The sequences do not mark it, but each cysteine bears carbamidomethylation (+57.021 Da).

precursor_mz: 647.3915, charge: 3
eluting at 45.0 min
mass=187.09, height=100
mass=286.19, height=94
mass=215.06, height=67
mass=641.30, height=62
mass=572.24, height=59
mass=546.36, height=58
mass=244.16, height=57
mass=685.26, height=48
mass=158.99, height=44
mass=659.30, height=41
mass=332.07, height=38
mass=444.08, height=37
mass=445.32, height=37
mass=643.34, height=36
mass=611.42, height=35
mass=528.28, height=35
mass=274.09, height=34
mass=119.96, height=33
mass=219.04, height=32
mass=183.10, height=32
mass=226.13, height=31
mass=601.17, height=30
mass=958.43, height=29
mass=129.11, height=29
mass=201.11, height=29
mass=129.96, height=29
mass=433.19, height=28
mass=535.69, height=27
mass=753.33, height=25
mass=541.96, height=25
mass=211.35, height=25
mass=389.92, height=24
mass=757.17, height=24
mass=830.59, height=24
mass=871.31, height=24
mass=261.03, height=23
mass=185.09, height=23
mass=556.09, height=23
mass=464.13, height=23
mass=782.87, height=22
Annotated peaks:
y2 244.16
y4 444.08
y5 572.24
y6 685.26
y7 871.31
y8 958.43
b2 215.06
b3 286.19
b4 433.19
b5 546.36
b6 659.30
b10 2+ 535.69
y1-H2O 129.11
y2-H2O 226.13
b5-H2O 528.28
a2 187.09
imm. F 119.96
imm. W 158.99
Top hit: TLAFLIPLLSWIQSLPK (prob. 99%)
Modified residues: none; Elemental formula: C96H154N20O22; Calculated monoisotopic mass: 1939.1547 Da; Matched intensity: 56%; Bonds covered: 11 of 16; Precursor neutral mass: 1939.153 Da

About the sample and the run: The study covers Drosophila melanogaster and Homo sapiens. Recorded for this sample: strain: S2. Protein digestion was performed with trypsin. Spectra from Orbitrap Fusion. Low-resolution MS/MS; allow 0.5 m/z on fragment masses.